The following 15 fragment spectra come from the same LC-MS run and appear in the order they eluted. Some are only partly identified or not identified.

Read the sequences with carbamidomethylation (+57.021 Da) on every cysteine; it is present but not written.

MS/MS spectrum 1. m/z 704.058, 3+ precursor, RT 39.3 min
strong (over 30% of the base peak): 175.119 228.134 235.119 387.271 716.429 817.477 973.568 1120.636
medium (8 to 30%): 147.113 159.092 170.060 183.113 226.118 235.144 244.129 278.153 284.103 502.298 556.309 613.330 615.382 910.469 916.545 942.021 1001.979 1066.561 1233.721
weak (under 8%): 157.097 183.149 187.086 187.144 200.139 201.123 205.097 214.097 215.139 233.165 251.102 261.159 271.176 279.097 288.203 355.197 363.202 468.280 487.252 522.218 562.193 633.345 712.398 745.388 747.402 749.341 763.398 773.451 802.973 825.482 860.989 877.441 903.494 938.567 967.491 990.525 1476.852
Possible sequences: {"AGVYDKNKLFGVTTLDVIR picked at isotope +1": 0.90}
Molecular formula: C96H157N25O28; Backbone bonds with an ion: 12 of 18; Measured neutral mass: 2109.152 Da (M+1 peak)
Peak identities: y1 (175.12), y2 (288.20), y3 (387.27), y4 (502.30), y5 (615.38), y6 (716.43), y7 (817.48), y8 (916.55), y9 (973.57), y10 (1120.64), y11 (1233.72), b3 (228.13), y2-NH3 (271.18), a3 (200.14), int GV (157.10), int VT-H2O (183.11), int TL-CO (187.14), int VT (201.12), int FG (205.10), int TL (215.14), int LF-CO (233.17), int DK (244.13), int YD-CO (251.10), int LF (261.16), int YD (279.10)
Likely co-fragmented peptide: IPTGVLLVGPPGTGK [z=2] - y1 (147.11), b5 (468.28), y6 (556.31), y7 (613.33), y8 (712.40), y9 (825.48), y10 (938.57)

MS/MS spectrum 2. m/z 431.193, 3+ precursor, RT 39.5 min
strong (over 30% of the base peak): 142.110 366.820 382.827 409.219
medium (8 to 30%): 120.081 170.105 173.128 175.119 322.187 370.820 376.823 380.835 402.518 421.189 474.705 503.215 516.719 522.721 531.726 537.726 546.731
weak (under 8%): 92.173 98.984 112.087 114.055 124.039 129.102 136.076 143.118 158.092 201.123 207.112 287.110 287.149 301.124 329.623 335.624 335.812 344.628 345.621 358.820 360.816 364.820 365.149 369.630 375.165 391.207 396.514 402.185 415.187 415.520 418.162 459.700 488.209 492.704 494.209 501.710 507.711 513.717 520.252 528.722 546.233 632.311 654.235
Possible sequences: not identified
Measured neutral mass: 1290.557 Da

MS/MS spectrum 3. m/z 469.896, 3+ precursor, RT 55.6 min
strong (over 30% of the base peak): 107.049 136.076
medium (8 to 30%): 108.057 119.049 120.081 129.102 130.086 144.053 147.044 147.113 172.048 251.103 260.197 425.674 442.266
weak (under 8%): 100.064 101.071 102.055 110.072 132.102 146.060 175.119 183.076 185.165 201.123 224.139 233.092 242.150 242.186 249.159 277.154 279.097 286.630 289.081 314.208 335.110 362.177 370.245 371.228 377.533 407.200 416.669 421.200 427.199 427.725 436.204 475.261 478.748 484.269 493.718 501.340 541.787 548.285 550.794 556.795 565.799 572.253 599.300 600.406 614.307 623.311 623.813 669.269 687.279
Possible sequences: no peptide assigned
Measured neutral mass: 1406.666 Da

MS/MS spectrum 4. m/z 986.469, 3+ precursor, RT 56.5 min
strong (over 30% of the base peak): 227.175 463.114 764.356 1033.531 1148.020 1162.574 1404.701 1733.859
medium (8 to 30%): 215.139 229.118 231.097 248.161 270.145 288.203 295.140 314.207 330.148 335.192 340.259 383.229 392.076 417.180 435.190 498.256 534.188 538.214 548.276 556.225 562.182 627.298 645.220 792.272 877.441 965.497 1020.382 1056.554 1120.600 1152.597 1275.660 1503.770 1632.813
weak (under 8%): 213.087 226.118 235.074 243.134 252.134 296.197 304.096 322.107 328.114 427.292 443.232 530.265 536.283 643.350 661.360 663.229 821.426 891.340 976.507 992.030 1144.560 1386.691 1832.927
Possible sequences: unknown
Measured neutral mass: 2956.385 Da

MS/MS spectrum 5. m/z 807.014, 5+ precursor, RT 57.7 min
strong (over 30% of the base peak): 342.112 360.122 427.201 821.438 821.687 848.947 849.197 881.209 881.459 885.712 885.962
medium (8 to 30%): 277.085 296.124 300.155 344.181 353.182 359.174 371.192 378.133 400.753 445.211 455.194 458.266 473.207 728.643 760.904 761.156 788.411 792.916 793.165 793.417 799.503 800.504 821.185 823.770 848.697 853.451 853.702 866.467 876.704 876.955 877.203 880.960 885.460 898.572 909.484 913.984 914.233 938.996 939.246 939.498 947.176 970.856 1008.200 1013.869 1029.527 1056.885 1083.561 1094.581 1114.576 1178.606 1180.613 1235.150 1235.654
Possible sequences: unassigned
Measured neutral mass: 4030.034 Da

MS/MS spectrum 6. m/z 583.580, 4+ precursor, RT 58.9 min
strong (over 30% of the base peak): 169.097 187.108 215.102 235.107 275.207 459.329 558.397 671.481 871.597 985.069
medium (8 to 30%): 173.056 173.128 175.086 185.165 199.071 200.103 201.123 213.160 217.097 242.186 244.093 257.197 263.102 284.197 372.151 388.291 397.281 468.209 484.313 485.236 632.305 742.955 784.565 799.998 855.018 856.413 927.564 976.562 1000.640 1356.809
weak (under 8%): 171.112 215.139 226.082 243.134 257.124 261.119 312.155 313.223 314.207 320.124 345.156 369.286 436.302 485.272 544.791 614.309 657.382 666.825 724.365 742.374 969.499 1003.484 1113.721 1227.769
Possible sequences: no confident match
Measured neutral mass: 2330.291 Da

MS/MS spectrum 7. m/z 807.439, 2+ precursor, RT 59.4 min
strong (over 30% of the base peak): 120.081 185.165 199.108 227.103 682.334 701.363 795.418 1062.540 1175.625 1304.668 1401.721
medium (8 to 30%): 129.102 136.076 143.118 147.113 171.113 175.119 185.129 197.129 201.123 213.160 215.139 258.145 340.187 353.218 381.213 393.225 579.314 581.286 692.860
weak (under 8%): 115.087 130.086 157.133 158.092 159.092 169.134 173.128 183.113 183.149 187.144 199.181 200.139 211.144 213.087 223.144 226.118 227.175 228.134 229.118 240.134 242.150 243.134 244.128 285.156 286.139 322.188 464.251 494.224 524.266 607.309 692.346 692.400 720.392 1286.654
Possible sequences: unknown
Measured neutral mass: 1612.863 Da

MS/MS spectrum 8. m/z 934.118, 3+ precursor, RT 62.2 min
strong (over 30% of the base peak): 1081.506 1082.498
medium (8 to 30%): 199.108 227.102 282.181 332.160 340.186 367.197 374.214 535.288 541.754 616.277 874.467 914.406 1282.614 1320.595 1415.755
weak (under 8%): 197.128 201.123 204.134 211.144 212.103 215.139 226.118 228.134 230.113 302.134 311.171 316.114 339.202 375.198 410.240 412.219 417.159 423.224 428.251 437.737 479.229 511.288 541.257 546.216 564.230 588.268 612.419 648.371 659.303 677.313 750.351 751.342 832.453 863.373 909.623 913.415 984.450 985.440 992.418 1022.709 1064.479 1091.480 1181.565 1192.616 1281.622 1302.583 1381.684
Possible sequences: not identified
Measured neutral mass: 2799.332 Da
Part of the spectrum fits: TAEDFLGEEVTGAVVTVPAYFNDAQR [z=3] - b3 (302.13), y3 (374.21), b4 (417.16), b5 (564.23), b6 (677.31), y6 (750.35), b8 (863.37), y7 (913.42), y8 (984.45), b9 (992.42), y9 (1081.51), y11 (1281.62), b13 (1320.60)

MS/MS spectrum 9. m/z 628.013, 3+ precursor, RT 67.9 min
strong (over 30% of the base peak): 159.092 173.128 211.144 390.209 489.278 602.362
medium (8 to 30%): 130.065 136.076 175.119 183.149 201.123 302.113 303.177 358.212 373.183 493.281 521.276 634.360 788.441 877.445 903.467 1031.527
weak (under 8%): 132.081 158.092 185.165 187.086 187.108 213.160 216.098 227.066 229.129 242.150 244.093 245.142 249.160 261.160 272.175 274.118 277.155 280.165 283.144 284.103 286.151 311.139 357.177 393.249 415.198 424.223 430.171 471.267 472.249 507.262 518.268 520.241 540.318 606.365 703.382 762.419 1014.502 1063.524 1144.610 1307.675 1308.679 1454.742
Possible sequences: no reliable match
Measured neutral mass: 1881.017 Da

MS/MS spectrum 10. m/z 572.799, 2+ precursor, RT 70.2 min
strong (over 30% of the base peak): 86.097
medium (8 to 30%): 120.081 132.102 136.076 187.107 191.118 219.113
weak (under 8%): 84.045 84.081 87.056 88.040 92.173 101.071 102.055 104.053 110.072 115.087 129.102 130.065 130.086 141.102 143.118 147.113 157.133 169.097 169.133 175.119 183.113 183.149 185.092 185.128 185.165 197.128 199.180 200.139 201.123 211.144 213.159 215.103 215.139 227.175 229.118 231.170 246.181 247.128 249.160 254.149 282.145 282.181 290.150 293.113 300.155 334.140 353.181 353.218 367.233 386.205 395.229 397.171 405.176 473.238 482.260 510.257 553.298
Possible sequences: unidentified
Measured neutral mass: 1143.583 Da

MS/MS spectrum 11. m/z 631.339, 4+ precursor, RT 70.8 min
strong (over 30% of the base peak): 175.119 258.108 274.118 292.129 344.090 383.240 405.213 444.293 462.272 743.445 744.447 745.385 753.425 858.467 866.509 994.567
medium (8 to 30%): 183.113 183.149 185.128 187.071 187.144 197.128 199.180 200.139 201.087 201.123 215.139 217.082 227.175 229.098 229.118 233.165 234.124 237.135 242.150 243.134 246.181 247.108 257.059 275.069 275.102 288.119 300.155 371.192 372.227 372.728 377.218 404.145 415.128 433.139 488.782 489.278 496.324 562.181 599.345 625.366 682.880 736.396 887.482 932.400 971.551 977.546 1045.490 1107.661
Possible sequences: none found
Measured neutral mass: 2521.327 Da
Part of the spectrum fits: GSFLIDADGLVR [z=2] - y1 (175.12), b3 (292.13), b4 (405.21), y4 (444.29), y7 (745.39), y8 (858.47), y9 (971.55)

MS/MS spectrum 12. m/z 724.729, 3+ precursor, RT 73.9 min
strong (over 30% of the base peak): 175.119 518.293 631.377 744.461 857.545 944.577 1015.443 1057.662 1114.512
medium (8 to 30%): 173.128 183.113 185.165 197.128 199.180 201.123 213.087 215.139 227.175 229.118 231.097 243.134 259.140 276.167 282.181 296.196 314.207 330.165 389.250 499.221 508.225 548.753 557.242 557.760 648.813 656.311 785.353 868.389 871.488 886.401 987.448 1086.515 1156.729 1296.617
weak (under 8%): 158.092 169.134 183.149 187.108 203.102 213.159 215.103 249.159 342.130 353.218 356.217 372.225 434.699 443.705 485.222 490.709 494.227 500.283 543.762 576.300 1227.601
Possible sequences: no reliable match
Measured neutral mass: 2171.165 Da
Part of the spectrum fits: GNRNDVETEVISLILELTR [z=3] - y1 (175.12), y2 (276.17), y3 (389.25), y4 (518.29), b5 (557.24), y5 (631.38), b6 (656.31), y6 (744.46), b7 (785.35), y7 (857.55), b8 (886.40), y8 (944.58), b9 (1015.44), y9 (1057.66), b10 (1114.51), y10 (1156.73), b11 (1227.60)

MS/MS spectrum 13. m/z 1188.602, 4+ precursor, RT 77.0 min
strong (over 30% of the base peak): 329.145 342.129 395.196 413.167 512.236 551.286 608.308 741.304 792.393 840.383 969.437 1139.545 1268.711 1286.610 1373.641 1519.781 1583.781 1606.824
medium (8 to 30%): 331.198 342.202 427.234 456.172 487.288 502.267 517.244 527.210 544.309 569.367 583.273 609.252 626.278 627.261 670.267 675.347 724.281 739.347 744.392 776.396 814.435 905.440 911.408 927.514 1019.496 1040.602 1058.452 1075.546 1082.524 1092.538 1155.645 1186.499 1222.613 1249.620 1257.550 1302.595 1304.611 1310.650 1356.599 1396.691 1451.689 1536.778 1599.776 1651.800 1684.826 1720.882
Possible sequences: unknown
Measured neutral mass: 4750.379 Da

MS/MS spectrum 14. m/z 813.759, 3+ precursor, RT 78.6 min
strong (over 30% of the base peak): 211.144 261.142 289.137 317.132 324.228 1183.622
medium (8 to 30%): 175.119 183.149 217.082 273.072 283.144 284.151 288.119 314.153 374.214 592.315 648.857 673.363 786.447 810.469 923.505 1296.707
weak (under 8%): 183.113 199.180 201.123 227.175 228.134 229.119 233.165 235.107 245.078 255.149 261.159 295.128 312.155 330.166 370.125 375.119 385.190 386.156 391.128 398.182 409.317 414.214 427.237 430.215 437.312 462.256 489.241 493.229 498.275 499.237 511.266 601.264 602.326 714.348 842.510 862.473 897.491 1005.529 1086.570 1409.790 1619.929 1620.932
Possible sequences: unassigned
Measured neutral mass: 2438.255 Da

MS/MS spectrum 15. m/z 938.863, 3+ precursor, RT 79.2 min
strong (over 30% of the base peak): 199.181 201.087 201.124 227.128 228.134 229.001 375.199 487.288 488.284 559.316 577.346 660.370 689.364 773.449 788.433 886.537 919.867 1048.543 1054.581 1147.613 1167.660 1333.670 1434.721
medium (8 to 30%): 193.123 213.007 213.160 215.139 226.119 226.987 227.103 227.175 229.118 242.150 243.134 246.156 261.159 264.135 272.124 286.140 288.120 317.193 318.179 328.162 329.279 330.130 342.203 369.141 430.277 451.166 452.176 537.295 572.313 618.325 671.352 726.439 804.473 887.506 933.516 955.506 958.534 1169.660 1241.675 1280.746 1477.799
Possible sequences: no confident match
Measured neutral mass: 2813.567 Da

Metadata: The sample was prepared from Aliivibrio salmonicida LFI1238. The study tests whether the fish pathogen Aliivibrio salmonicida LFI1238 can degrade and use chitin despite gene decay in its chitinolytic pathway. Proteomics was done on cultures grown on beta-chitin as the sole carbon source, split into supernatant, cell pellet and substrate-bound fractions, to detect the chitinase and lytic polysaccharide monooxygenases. Cultures in minimal medium with 1% beta-chitin harvested at mid-exponential phase; supernatant, pellet and chitin-bound fractions; BugBuster lysis, TCA precipitation, short SDS-gel cleanup, in-gel trypsin digestion, C18 ZipTip; label-free LC-MS/MS on Q Exactive. The sample: strain: LFI1238; medium: minimal medium with 1% beta-chitin as sole carbon source; time: mid-exponential phase. Proteins were digested with trypsin. Instrument and fragmentation method: Q Exactive, HCD.